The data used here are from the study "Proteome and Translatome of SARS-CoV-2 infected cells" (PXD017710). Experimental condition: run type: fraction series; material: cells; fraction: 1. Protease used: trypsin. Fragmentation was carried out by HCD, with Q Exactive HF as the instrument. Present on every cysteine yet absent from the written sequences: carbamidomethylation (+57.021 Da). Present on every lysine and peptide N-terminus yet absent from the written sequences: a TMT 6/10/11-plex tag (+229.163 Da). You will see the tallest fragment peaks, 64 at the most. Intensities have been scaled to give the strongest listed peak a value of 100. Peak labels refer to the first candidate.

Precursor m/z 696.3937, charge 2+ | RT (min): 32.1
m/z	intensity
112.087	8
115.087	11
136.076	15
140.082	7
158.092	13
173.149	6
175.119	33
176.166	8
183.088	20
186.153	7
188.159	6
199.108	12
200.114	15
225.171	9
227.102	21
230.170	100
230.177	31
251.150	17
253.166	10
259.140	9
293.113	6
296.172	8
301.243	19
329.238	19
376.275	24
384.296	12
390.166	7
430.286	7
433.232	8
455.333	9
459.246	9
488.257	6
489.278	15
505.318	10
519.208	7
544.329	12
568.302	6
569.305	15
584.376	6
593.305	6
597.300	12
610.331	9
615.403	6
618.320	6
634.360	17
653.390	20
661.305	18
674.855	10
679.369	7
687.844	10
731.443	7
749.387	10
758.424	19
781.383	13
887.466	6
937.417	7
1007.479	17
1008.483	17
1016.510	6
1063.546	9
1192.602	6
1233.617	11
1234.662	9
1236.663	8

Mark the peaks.
ion	m/z
y1	376.275
y2	505.318
y3	634.360
y4	749.387
y7	1063.546
b1	329.238
b2	430.286
b3	544.329
b5	758.424
b6	887.466
b7	1016.510
a1	301.243
tag ion	230.170

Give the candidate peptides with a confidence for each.
VTNVDEEK
ID confidence: 0.99

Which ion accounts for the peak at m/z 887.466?
The signal at m/z 887.466 corresponds to b6, namely the first 6 residues (VTNVDE), charge 1+.